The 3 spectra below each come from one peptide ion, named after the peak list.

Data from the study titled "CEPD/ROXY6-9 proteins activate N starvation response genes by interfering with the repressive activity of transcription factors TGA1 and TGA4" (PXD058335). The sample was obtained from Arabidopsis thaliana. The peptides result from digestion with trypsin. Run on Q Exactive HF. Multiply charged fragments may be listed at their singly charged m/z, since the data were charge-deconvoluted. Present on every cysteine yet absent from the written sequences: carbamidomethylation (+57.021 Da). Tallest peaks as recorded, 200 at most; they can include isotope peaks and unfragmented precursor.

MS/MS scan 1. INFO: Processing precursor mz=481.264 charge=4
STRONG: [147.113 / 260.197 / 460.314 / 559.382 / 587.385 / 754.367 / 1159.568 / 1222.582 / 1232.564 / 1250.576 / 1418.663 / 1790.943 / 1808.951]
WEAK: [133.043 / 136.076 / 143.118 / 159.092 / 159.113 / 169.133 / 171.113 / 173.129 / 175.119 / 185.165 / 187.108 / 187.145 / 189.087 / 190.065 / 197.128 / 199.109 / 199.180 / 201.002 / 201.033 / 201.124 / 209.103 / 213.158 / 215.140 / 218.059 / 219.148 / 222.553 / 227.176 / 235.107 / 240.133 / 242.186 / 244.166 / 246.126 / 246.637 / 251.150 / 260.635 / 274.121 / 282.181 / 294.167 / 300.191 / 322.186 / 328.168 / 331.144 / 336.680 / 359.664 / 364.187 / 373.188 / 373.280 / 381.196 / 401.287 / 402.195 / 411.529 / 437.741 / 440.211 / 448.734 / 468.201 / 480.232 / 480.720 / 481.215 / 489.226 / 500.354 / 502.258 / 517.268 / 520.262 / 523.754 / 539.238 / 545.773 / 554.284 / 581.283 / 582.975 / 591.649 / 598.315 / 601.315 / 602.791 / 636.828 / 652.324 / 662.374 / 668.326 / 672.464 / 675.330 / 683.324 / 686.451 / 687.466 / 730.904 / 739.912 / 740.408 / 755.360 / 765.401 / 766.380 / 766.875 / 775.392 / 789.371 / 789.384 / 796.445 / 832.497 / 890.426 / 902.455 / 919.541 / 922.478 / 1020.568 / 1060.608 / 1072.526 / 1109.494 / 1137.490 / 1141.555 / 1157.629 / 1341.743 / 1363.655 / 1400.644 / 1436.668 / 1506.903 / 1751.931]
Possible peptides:
1. LGCLHAIHTSCLVSLIK, very high
Modifications: only the fixed ones
Explained intensity: 62%
Backbone bonds with an ion: 16 of 16
Residues whose order the peaks leave open: none
Fragment ions: imm(C(cam)) 133.043, a2 143.118, y1 147.113, internal VS-CO 159.113, b2 171.113, internal SL-CO 173.129, internal LV-CO 185.165, internal VS 187.108, y3²⁺ 187.145, internal TS 189.087, internal GC-CO 190.065, internal LI-CO 199.180, internal SL 201.124, internal HA 209.103, internal LV 213.158, internal GC 218.059, internal LI 227.176, y2-H2O 242.186, internal CL-CO 246.126, internal LH 251.150, y2 260.197, internal CL 274.121, internal LVS-H2O 282.181, internal LVS 300.191, internal LHA 322.186, b3 331.144, b10³⁺ 364.187, internal CLV 373.188, y3 373.280, y4 460.314, internal GCLH 468.201, b9²⁺ 502.258, b10²⁺ 545.773, y5 559.382, b5 581.283, b6 652.324, y12-H2O²⁺ 662.374, y6 672.464, y13-H2O²⁺ 730.904, y13²⁺ 739.912, y13²⁺+i 740.408, b7 765.401, b14-H2O²⁺ 766.380, b14-H2O²⁺+i 766.875, b14²⁺ 775.392, y14²⁺ 796.445, y7 832.497, b8 902.455, y8 919.541, y9 1020.568, b10-H2O 1072.526, y10 1157.629, a11 1222.582, b11-H2O 1232.564, b11 1250.576, y12 1341.743, b12 1363.655, y15 1751.931, y16-H2O 1790.943, y16 1808.951

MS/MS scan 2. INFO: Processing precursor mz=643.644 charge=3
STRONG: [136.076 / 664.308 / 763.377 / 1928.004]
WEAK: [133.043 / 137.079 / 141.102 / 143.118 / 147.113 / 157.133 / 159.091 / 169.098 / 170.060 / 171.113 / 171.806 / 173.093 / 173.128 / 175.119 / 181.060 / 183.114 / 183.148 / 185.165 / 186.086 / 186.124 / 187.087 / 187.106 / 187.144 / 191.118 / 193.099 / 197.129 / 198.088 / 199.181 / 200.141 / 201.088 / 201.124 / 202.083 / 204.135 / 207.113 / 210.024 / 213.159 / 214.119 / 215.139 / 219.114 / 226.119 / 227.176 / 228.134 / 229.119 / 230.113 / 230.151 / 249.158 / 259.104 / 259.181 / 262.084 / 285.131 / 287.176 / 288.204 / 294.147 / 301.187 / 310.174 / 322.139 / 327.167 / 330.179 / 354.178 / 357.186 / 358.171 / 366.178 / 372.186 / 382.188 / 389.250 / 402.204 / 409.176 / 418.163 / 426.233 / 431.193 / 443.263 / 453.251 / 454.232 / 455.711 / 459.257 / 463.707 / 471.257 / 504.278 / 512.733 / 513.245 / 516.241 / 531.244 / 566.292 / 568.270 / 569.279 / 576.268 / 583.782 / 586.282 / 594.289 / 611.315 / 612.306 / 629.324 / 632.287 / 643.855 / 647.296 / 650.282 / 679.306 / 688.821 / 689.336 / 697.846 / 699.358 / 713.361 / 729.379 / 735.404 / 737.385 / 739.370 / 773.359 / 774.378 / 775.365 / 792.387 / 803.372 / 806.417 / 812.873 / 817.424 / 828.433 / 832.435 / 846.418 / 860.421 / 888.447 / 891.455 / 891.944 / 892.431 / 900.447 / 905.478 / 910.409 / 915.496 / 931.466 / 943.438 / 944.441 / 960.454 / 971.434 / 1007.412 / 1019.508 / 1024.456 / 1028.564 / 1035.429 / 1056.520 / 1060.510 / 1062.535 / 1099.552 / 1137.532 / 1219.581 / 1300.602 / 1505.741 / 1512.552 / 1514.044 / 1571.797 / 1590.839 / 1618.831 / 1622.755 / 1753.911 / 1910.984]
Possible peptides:
1. IGSNVSAYINM[+15.9949]VCDTLR, very high
Modifications: oxidation on M11
Explained intensity: 38%
Backbone bonds with an ion: 13 of 16
Protein match: Phragmoplastin DRP1C (DRP1C, Q8LF21)
Position in protein: 526-542
Residues whose order the peaks leave open: I1-G2, S3-N4, S6-A7
Fragment ions: imm(C(cam)) 133.043, imm(Y) 136.076, imm(Y)+i 137.079, a2 143.118, b2 171.113, y1 175.119, y3-H2O²⁺ 186.124, a3 230.151, internal GSN 259.104, y2 288.204, internal SAY 322.139, b4-H2O 354.178, internal GSNV 358.171, b4 372.186, y6²⁺ 382.188, y3 389.250, a5 443.263, b5-H2O 453.251, b5-NH3 454.232, y7²⁺ 455.711, b5 471.257, y4 504.278, y8²⁺ 512.733, y9²⁺ 569.279, b7-H2O 611.315, b7-NH3 612.306, b7 629.324, y5 664.308, y6 763.377, b8-H2O 774.378, b8-NH3 775.365, b8 792.387, y7-CH4SO 846.418, b9-NH3 888.447, b9 905.478, y7 910.409, y8-CH4SO 960.454, y8-NH3 1007.412, b10 1019.508, y8 1024.456, y9 1137.532, y10 1300.602

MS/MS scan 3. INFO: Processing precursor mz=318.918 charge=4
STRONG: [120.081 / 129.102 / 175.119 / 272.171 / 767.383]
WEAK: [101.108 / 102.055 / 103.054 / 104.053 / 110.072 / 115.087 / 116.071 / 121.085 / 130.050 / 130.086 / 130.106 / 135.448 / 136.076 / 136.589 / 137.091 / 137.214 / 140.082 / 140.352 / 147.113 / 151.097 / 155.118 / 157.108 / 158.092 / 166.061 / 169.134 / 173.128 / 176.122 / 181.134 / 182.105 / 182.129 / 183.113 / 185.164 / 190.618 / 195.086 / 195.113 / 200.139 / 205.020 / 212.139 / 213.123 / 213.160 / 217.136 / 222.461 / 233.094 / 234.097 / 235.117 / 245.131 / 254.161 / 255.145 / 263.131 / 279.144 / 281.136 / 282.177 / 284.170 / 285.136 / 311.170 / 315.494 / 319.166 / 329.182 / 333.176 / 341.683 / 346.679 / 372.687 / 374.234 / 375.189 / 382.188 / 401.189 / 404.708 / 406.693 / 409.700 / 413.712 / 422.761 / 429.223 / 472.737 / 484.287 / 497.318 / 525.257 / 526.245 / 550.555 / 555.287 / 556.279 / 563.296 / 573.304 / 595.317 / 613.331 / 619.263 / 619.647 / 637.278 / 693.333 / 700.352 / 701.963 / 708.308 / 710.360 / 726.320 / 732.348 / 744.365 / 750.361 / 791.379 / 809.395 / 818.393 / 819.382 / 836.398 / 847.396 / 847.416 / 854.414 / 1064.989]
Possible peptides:
1. KAEPFHGSFPR, very high
Modifications: none
Explained intensity: 70%
Backbone bonds with an ion: 10 of 10
Residues whose order the peaks leave open: none
Fragment ions: a1 101.108, imm(E) 102.055, imm(H) 110.072, imm(F) 120.081, imm(F)+i 121.085, y2²⁺ 136.589, y2²⁺+i 137.091, y1-H2O 157.108, y1-NH3 158.092, y1 175.119, y1+i 176.122, b2-H2O 182.129, b2-NH3 183.113, internal HG 195.086, b2 200.139, internal PF 245.131, y2-H2O 254.161, y2-NH3 255.145, y2 272.171, internal FH 285.136, b3-H2O 311.170, y8³⁺ 315.494, b3 329.182, b6-H2O²⁺ 346.679, b7-H2O²⁺ 375.189, y10³⁺ 382.188, y8²⁺ 472.737, b5-H2O 555.287, b5-NH3 556.279, y5 563.296, b5 573.304, b6-NH3 693.333, y6 700.352, b6 710.360, b7-NH3 750.361, b7 767.383, b8-H2O 836.398, y7 847.416, b8 854.414